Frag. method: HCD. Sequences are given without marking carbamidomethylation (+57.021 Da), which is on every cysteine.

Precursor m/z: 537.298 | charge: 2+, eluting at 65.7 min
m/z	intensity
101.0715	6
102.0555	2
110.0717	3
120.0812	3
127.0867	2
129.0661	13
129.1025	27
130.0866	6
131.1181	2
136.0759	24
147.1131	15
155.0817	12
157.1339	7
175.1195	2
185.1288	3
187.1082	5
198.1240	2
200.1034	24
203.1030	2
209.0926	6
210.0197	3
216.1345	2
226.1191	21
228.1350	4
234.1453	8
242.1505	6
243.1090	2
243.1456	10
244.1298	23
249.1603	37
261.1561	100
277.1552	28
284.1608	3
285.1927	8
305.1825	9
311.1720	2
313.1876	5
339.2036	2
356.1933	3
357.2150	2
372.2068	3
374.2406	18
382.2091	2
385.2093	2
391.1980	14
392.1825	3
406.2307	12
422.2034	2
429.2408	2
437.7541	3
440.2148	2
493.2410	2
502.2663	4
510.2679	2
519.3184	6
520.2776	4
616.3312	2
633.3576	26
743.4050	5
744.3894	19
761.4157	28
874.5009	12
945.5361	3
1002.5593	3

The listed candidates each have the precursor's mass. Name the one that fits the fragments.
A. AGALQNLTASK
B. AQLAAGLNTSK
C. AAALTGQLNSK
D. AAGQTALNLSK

The answer is A. The number of matched b and y ions is 14 for A, 8 for B, 3 for C and 6 for D.

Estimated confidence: fairly confident
Fragment matches:
101.0715  a2
129.0661  b2
129.1025  y1-H2O
130.0866  y1-NH3
147.1131  y1
200.1034  b3
216.1345  y2-H2O
234.1453  y2
242.1505  int(GAL)
285.1927  a4
305.1825  y3
313.1876  b4
356.1933  int(LQN)
372.2068  y7-H2O++
406.2307  y4
429.2408  y8-NH3++
437.7541  y8++
519.3184  y5
616.3312  y6-NH3
633.3576  y6
743.4050  y7-H2O
744.3894  y7-NH3
761.4157  y7
874.5009  y8
945.5361  y9
1002.5593  y10